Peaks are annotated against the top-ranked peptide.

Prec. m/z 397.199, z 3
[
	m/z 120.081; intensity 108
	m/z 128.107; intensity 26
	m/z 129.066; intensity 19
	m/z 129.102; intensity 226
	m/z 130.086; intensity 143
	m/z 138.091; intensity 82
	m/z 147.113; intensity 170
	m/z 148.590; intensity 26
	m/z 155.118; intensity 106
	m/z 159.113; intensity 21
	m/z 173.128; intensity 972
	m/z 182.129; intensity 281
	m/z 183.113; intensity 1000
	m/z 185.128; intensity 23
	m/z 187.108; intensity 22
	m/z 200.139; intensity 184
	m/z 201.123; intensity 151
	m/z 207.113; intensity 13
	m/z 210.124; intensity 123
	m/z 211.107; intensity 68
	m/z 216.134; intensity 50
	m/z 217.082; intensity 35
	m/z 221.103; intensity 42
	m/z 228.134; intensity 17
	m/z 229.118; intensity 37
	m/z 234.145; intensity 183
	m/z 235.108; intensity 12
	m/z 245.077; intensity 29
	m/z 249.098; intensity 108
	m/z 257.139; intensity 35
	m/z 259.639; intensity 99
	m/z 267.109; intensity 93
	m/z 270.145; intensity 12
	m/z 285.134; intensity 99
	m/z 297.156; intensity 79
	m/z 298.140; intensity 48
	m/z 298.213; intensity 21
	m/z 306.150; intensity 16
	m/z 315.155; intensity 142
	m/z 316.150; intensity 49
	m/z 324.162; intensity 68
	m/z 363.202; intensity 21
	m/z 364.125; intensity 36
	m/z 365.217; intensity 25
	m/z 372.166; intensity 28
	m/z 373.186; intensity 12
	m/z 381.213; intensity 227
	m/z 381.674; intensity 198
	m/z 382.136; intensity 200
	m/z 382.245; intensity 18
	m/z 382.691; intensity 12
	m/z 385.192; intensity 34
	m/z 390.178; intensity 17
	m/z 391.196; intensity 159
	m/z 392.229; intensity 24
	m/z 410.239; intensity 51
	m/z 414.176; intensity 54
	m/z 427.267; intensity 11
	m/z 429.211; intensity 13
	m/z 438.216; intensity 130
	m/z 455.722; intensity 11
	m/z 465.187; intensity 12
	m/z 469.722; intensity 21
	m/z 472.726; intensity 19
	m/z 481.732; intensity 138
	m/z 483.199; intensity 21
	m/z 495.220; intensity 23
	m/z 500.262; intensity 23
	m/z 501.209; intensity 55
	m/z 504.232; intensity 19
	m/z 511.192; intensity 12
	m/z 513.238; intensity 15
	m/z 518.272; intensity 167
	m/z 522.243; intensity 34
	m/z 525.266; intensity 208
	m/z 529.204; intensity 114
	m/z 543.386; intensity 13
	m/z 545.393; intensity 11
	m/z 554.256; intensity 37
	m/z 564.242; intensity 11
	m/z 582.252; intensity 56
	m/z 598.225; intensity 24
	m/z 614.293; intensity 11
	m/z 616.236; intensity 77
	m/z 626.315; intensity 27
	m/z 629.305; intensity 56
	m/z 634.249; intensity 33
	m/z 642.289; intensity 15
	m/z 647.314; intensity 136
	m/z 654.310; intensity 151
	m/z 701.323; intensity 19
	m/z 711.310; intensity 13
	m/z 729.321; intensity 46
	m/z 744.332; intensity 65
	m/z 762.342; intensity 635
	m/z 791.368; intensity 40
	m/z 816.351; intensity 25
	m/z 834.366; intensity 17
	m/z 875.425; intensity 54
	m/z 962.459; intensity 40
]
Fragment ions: y1 at 147.11, y2 at 234.15, y3 at 381.21, y4 at 518.27, y4²⁺ at 259.64, y5 at 647.31, y5²⁺ at 324.16, y6 at 762.34, y6²⁺ at 381.67, y7 at 875.43, y7²⁺ at 438.22, y8 at 962.46, y8²⁺ at 481.73, b2 at 228.13, b9²⁺ at 522.24, y1-H2O at 129.10, y1-NH3 at 130.09, y2-H2O at 216.13, y3-H2O at 363.20, y4-H2O at 500.26, y5-H2O at 629.31, y5-H2O²⁺ at 315.16, y6-H2O at 744.33, y7-H2O²⁺ at 429.21, y8-H2O²⁺ at 472.73, b2-H2O at 210.12, b2-NH3 at 211.11, b3-H2O at 297.16, b3-NH3 at 298.14, b4-H2O at 410.24, b5-H2O at 525.27, b6-H2O at 654.31, b7-H2O at 791.37, b8-H2O²⁺ at 469.72, b9-H2O²⁺ at 513.24, a2 at 200.14, p-H2O³⁺ at 391.20, internal VS-CO at 159.11, internal SL-CO at 173.13, internal SL-H2O at 183.11, internal VS at 187.11, internal SL at 201.12, internal FS-CO at 207.11, internal DE-CO at 217.08, internal LD at 229.12, internal FS at 235.11, internal DE at 245.08, internal EH-H2O at 249.10, internal HF-CO at 257.14, internal EH at 267.11, internal HF at 285.13, internal SLD at 316.15, internal DEH-H2O at 364.13, internal HFS at 372.17, internal DEH at 382.14, internal EHF at 414.18, internal LDEH at 495.22, internal EHFS at 501.21, internal DEHF at 529.20, F immonium at 120.08
Rank 1: QVSLDEHFSK
Est. probability: 99%
Mods: none
Formula: C52H80N14O18
Termini: one end was not made by the enzyme

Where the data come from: Protein cleavage by trypsin. Spectra were acquired by HCD fragmentation; the instrument was Orbitrap Exploris 480.